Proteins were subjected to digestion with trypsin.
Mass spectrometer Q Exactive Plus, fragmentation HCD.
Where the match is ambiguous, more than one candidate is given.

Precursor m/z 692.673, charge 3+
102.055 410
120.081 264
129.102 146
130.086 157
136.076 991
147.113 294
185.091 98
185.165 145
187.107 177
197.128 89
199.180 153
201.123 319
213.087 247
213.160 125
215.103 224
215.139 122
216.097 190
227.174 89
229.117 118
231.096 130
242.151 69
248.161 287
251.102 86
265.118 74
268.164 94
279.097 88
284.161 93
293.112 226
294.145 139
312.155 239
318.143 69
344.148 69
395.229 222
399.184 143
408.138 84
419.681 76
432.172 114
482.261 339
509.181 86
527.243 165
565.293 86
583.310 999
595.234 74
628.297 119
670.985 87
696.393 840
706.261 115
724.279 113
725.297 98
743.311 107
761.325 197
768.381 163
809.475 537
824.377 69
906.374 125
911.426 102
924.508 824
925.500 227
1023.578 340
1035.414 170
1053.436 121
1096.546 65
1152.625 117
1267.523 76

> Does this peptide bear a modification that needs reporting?
None to report.

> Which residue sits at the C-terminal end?
K = lysine.

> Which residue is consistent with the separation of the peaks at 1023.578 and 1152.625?
Gap of 129.047 observed, consistent with residue mass 129.043 for glutamate (E).

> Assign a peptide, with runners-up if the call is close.
ETVSQTDYEVDLITSFTK (prob. 99%)

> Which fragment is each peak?
y1 = 147.113 | y2 = 248.161 | y3 = 395.229 | y4 = 482.261 | y5 = 583.310 | y6 = 696.393 | y7 = 809.475 | y8 = 924.508 | y9 = 1023.578 | y10 = 1152.625 | b2 = 231.096 | b7 = 761.325 | b9 = 1053.436 | b11 = 1267.523 | y1-H2O = 129.102 | y1-NH3 = 130.086 | y5-H2O = 565.293 | b2-H2O = 213.087 | b3-H2O = 312.155 | b4-H2O = 399.184 | b5-H2O = 527.243 | b6-H2O = 628.297 | b7-H2O = 743.311 | b8-H2O = 906.374 | b9-H2O = 1035.414 | a1 = 102.055 | internal VS = 187.107 | internal IT-H2O = 197.128 | internal LI-CO = 199.180 | internal TV = 201.123 | internal VD = 215.103 | internal IT = 215.139 | internal SQ = 216.097 | internal LI = 227.174 | internal EV = 229.117 | internal DY-CO = 251.102 | internal YE-CO = 265.118 | internal DY = 279.097 | internal YE = 293.112 | internal EVD = 344.148 | internal DYE = 408.138 | internal SQTD = 432.172 | imm F = 120.081 | imm Y = 136.076

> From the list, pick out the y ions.
y1, y2, y3, y4, y5, y6, y7, y8, y9 and y10.

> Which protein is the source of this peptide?
Plant heme peroxidase family profile domain-containing protein (AXG93_154s1120, A0A176VI51), residues 308 to 325 (not unique: other genes encoding it, 1).

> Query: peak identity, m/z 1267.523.
The peak at m/z 1267.523 comes from b11, that is, the first 11 residues (ETVSQTDYEVD), charge 1+.

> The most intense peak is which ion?
m/z 583.310 is due to y5, that is, the last 5 residues (TSFTK), charge 1+.